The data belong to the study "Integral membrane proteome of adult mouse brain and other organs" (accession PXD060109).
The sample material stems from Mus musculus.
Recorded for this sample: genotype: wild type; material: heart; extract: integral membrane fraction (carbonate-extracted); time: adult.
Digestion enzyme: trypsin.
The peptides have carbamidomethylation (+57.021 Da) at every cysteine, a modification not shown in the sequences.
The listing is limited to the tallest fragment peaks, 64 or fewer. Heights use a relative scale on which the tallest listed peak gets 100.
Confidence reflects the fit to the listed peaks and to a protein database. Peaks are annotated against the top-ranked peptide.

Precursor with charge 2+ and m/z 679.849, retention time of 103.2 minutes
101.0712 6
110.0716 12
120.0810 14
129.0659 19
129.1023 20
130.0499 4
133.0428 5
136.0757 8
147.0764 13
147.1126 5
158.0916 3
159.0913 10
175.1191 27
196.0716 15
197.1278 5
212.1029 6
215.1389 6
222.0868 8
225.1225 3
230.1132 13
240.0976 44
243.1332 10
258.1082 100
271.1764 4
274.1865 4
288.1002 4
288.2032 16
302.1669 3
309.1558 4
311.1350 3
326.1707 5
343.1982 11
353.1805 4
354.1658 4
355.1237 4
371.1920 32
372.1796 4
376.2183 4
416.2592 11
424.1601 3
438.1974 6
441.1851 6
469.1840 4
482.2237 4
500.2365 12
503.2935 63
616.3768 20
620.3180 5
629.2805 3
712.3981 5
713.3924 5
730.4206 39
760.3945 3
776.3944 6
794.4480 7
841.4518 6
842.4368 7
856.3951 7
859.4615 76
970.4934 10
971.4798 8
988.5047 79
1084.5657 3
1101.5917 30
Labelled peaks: 258.11 -> b2 | 988.50 -> y8 | 859.46 -> y7 | 503.29 -> y4 | 240.10 -> b2-H2O | 730.42 -> y6 | 371.19 -> b3 | 1101.59 -> y9 | 175.12 -> y1 | 616.38 -> y5 | 288.20 -> y2 | 230.11 -> a2 | 500.24 -> b4 | 416.26 -> y3 | 343.20 -> a3 | 970.49 -> y8-H2O | 243.13 -> LE internal | 971.48 -> y8-NH3 | 842.44 -> y7-NH3 | 841.45 -> y7-H2O | 215.14 -> LE-CO internal | 101.07 -> imm(Q) | 713.39 -> y6-NH3 | 130.05 -> b1 | 372.18 -> LEE internal | 354.17 -> b3-NH3 | 271.18 -> y2-NH3 | 353.18 -> b3-H2O | 482.22 -> b4-H2O | 1084.57 -> y9-NH3 | 629.28 -> b5 | 158.09 -> y1-NH3 | 225.12 -> LE-H2O internal
Likeliest peptide: (fo)-TQLEENISQLR - 85%; or other - 15%
PTMs: formylation on the N-terminus; Elemental formula: C56H95N17O22; Calculated monoisotopic mass: 1357.6838 Da; Share of listed intensity explained: 75%; Cleavages seen: 10 of 10; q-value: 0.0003; Source protein: MICOS complex subunit Mic26 (Apoo, Q9DCZ4); Residues: 58-68; Species: Mus musculus; Residues whose order the peaks leave open: none